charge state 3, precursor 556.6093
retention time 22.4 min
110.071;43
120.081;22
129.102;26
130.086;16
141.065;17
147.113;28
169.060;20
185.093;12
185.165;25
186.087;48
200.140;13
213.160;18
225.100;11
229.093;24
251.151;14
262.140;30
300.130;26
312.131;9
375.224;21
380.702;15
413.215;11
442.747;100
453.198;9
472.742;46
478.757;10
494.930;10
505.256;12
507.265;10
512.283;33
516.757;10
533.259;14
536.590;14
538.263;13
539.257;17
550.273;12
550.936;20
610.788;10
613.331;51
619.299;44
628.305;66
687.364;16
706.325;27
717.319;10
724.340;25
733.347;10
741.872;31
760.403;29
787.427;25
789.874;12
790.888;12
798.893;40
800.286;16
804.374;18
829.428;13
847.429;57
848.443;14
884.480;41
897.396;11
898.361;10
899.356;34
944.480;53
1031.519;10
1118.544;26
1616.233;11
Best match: ANNIHSSPSFTHLDK (confident)
Elemental formula: C72H110N22O24 | Calculated monoisotopic mass: 1666.8063 Da | Backbone bonds with an ion: 14 of 14 | Observed mass: 1666.806 Da | Order not shown by the fragments: none
Peak annotations: 147.113 y1; 262.140 y2; 375.224 y3; 512.283 y4; 613.331 y5; 760.403 y6; 380.702 y6²⁺; 847.429 y7; 944.480 y8; 472.742 y8²⁺; 1031.519 y9; 1118.544 y10; 628.305 y11²⁺; 741.872 y13²⁺; 798.893 y14²⁺; 186.087 b2; 300.130 b3; 413.215 b4; 550.273 b5; 724.340 b7; 129.102 y1-H2O; 130.086 y1-NH3; 829.428 y7-H2O; 733.347 y13-NH3²⁺; 789.874 y14-H2O²⁺; 169.060 b2-NH3; 619.299 b6-H2O; 706.325 b7-H2O; 804.374 b8-NH3; 550.936 prec-NH3³⁺; 185.093 int(SP); 225.100 int(HS); 229.093 int(NN); 251.151 int(IH); 312.131 int(HSS); 110.071 imm H; 120.081 imm F

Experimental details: Sample conditions: run type: standard. The peptide ions were fragmented by HCD. Source: synthetic peptides.